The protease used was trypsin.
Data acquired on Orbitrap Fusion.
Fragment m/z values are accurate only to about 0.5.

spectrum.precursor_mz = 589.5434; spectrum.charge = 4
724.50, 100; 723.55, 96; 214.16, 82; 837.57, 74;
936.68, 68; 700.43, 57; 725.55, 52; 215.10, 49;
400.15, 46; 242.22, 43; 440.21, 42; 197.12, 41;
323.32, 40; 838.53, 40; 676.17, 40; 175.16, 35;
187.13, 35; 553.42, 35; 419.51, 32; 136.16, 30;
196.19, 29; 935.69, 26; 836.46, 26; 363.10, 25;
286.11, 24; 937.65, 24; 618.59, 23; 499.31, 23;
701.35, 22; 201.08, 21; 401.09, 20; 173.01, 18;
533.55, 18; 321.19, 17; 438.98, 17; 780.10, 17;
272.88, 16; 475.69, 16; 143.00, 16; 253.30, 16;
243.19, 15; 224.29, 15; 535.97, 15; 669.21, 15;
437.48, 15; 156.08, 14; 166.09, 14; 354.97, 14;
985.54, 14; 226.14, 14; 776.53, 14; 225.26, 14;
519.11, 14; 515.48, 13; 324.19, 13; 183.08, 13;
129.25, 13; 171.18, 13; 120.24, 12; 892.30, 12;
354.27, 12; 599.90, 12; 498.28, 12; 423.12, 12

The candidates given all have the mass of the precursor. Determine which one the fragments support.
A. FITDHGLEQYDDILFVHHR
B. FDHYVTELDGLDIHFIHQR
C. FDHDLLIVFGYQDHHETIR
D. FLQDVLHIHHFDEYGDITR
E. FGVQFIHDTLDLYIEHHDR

Answer: B
The number of matched b and y ions is 5 for A, 13 for B, 8 for C, 3 for D and 6 for E.

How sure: 99%
Annotation:
y1	175.16
y3	440.21
y4	553.42
y5	700.43
y6	837.57
y6^2+	419.51
y8^2+	533.55
y10^2+	618.59
y11^2+	676.17
b3	400.15
b7	892.30
y2-17	286.11
immonium Y	136.16
y5 M+1	701.35
y6 M+1	838.53